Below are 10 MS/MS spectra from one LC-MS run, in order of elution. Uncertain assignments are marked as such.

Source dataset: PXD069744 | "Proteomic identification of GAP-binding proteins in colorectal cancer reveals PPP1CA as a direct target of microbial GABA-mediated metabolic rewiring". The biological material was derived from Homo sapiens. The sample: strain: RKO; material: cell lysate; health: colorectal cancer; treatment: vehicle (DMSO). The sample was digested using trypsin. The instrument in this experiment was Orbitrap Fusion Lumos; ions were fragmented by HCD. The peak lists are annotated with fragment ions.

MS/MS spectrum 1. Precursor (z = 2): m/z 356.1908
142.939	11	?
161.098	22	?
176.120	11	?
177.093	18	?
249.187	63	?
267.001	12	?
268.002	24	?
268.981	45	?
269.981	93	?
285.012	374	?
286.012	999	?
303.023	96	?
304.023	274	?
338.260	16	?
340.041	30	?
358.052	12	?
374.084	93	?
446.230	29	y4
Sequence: PPAPSDK
Chance of being right: 45%

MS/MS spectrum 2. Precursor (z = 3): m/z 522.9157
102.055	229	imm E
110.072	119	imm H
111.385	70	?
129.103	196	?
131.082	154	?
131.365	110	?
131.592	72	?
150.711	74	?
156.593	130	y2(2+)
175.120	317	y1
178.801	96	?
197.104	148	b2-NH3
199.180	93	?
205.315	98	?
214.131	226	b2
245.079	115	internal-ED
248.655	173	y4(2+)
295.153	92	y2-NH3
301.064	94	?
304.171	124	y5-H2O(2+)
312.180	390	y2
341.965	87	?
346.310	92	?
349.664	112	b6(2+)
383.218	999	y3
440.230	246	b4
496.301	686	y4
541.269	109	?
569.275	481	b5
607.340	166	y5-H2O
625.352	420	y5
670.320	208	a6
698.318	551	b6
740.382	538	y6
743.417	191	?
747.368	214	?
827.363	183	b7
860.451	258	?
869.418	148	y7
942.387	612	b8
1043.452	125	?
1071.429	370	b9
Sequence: GRPEEEEDELAHR
Chance of being right: 99%
Order not shown by the fragments: G1-R2, P3-E4

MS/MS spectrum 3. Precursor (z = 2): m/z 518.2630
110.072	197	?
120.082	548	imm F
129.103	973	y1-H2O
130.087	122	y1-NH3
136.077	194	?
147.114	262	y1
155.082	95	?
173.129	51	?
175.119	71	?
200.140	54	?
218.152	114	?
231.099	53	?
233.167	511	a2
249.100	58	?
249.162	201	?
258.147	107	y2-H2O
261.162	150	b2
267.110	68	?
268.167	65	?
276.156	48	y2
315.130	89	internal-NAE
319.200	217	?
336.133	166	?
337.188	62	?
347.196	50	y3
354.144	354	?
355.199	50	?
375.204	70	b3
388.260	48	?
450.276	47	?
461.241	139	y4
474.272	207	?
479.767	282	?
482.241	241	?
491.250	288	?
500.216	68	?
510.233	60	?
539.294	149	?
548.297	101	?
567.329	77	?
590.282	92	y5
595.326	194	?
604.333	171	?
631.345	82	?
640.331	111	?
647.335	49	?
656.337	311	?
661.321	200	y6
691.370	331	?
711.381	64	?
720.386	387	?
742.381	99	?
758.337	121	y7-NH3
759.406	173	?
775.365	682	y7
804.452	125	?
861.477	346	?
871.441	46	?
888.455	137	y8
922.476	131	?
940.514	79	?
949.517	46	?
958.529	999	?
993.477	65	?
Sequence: FLNAENAQ(+0.98)K
Chance of being right: 99%
Order not shown by the fragments: none

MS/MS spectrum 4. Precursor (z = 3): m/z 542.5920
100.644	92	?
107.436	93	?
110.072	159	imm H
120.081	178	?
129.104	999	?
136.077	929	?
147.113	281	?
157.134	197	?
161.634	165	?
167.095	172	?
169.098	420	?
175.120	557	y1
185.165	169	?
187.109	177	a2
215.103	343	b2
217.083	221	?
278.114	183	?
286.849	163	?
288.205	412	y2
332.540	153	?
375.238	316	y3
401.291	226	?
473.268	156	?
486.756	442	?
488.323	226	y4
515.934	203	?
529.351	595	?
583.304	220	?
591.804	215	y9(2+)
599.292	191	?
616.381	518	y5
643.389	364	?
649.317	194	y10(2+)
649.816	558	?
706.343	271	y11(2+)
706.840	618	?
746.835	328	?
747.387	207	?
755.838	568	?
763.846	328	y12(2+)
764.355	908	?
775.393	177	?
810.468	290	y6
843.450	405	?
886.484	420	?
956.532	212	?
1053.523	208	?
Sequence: VDNDENEH(+57.02)QLSLR
Chance of being right: 70%

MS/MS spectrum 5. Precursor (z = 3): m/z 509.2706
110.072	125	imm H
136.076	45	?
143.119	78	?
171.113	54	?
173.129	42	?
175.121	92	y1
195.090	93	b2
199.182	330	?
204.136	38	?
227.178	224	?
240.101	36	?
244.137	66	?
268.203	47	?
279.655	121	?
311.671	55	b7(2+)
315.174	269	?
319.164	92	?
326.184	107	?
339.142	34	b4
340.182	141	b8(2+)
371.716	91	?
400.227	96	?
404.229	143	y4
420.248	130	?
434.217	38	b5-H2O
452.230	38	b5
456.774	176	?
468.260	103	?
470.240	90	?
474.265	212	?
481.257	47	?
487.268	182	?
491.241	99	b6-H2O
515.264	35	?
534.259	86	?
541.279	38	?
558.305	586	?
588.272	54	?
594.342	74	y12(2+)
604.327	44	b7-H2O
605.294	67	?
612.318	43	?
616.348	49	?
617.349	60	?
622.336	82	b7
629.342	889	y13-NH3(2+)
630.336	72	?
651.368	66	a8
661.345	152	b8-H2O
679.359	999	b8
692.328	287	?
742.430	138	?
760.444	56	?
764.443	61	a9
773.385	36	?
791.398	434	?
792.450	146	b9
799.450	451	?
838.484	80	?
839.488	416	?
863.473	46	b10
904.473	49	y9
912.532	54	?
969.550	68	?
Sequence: HGGSLGLGLAAM(+57.02)GTAR
Chance of being right: 75%

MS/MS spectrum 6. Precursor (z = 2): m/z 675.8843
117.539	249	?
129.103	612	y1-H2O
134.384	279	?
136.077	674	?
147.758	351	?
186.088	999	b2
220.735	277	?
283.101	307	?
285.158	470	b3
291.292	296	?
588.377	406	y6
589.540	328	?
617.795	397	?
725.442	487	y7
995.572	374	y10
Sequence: ANVAGNVHGGTILK
Chance of being right: 90%
Order not shown by the fragments: A1-N2, G5-V7, G9-K14

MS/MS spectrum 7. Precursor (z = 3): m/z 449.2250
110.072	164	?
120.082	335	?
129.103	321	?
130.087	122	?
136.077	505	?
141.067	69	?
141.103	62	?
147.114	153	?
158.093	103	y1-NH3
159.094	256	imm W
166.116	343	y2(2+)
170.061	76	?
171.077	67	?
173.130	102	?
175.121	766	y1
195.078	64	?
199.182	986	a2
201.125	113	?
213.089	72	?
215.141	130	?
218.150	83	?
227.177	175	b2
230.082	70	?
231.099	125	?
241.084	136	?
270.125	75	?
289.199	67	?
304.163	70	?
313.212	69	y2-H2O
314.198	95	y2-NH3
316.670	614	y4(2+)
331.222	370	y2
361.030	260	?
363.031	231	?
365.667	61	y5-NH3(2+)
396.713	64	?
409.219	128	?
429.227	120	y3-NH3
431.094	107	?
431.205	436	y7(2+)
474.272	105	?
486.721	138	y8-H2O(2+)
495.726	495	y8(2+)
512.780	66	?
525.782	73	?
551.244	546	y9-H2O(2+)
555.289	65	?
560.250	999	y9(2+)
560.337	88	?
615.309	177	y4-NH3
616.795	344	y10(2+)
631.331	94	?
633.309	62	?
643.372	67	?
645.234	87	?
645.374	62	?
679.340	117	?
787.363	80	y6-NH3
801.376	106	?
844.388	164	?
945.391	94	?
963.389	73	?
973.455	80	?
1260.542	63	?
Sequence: LIEEGGDWDRR
Chance of being right: 99%
Order not shown by the fragments: G5-D7, W8-D9

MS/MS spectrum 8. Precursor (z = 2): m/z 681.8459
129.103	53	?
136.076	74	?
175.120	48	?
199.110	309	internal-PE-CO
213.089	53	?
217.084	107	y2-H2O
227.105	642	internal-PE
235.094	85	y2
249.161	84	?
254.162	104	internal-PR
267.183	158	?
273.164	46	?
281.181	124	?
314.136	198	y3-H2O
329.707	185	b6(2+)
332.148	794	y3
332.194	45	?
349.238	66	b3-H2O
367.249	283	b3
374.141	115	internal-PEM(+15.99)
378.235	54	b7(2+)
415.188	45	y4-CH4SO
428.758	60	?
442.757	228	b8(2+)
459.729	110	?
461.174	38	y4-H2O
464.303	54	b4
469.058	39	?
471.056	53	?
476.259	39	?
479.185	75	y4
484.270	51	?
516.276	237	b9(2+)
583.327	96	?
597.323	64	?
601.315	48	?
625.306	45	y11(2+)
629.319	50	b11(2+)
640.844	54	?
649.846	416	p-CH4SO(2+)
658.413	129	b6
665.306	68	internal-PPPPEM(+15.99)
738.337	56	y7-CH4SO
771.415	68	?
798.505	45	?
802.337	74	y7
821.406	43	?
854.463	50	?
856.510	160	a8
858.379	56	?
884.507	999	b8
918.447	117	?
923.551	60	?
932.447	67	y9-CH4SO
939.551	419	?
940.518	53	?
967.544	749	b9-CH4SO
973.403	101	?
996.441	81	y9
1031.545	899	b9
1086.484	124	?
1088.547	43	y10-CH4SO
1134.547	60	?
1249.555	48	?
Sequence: LPRPPPPEM(+15.99)PES
Chance of being right: 99%
Order not shown by the fragments: P2-R3

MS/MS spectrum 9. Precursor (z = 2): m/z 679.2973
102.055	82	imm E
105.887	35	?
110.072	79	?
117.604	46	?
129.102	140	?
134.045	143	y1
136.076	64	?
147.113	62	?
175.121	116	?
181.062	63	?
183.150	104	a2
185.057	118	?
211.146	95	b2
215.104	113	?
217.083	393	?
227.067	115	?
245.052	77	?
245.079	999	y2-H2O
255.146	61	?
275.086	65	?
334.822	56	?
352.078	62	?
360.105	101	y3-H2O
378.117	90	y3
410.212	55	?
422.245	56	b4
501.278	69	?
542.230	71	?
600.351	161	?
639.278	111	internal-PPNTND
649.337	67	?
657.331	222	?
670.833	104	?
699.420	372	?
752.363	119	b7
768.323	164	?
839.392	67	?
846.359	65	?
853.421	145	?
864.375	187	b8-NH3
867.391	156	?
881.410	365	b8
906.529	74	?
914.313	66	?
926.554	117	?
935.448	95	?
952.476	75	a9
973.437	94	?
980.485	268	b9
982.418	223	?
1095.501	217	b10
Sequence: LPPNTNDEVDED
Chance of being right: 99%
Order not shown by the fragments: L1-P2, P3-N4, T5-D7

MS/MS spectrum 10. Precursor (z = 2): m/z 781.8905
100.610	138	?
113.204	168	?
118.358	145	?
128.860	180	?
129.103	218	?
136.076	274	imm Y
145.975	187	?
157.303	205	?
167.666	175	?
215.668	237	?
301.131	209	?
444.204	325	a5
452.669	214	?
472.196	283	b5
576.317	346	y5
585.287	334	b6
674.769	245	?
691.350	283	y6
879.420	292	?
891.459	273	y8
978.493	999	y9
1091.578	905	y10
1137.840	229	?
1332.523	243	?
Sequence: GGYGHISSIDINSSR
Chance of being right: 90%
Order not shown by the fragments: G1-H5, S8-I9, I11-R15